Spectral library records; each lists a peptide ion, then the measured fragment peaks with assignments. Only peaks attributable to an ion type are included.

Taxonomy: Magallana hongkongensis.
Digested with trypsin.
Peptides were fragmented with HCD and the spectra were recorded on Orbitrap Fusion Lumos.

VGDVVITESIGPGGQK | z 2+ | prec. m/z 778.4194
147.112|5 y1+
157.097|5 b2+
173.055|13 int. GD
197.127|5 int. IT-H2O
199.144|6 int. VV
201.123|4 int. SI
213.160|5 int. VI
215.139|10 int. IT
244.129|8 a3+
272.124|62 b3+
312.227|5 int. VVI
325.187|5 int. IGPG
343.197|37 a4+
363.202|4 y8-H2O++
371.192|51 b4+
442.266|19 a5+
470.261|23 b5+
486.267|32 y5+
543.288|51 y6+
583.346|7 b6+
656.373|13 y7+
743.404|27 y8+
872.445|26 y9+
955.482|5 y10-H2O+
973.493|98 y10+
1086.577|100 y11+
1185.646|51 y12+
Posterior probability: 99%